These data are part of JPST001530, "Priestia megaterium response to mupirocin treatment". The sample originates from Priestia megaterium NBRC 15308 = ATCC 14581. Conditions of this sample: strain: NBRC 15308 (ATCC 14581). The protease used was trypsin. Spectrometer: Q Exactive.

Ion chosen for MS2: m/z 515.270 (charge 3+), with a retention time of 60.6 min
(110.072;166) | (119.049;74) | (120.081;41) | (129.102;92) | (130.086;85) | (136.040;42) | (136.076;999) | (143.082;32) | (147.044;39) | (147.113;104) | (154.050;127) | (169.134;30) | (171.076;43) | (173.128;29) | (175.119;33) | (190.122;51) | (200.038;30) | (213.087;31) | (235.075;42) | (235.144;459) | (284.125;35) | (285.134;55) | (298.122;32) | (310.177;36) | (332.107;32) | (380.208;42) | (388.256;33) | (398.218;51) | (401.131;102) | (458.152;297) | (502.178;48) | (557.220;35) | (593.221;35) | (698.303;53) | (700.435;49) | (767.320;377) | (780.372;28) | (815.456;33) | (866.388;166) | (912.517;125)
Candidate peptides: {"SM(+15.99)LFHPDAIQAGIK": "90%"}
Modified residues: oxidation on M2; Molecular formula: C69H110N18O20S; Bonds covered: 6 of 13; Precursor neutral mass: 1542.788 Da; Stretches of unproven order: S1-M2, L3-H5, A8-Q10, A11-I13
Fragment assignments:
ion	m/z
imm. H	110.07
imm. F	120.08
y1-H2O	129.10
y1-NH3	130.09
y1	147.11
b2-CH4SO	171.08
b2	235.08
y4	388.26
y7	700.44
b7-CH4SO	780.37
y8	815.46
y9	912.52